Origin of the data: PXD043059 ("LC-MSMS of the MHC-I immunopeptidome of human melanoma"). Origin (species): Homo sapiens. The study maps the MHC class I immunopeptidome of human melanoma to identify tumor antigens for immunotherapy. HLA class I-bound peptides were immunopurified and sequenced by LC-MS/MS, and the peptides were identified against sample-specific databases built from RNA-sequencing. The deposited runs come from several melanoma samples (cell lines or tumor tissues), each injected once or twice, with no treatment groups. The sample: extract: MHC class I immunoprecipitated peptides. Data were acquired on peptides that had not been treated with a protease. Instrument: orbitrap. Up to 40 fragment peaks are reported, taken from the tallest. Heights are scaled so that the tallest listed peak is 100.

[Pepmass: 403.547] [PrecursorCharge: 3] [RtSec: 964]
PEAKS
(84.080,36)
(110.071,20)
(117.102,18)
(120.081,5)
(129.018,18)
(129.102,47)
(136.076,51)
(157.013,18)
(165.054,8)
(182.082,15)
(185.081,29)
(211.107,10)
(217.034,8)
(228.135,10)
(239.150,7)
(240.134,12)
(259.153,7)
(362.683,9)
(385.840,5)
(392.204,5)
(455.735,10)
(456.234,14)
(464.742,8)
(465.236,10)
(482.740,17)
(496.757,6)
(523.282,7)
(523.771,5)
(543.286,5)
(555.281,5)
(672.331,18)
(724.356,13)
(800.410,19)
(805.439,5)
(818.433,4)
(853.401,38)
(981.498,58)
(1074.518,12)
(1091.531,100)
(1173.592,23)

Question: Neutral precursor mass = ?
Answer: 1207.619 Da, which is the difference m/z − 1.00728 multiplied by 3.

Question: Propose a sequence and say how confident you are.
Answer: VQKEEREKY (99%)

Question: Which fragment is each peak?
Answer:
m/z 84.080: immonium K-NH3
m/z 136.076: immonium Y
m/z 182.082: y1
m/z 211.107: b2-NH3
m/z 228.135: b2
m/z 362.683: y5²⁺
m/z 482.740: y7-NH3²⁺
m/z 543.286: int(KEER)
m/z 555.281: y8²⁺
m/z 724.356: y5
m/z 853.401: y6
m/z 981.498: y7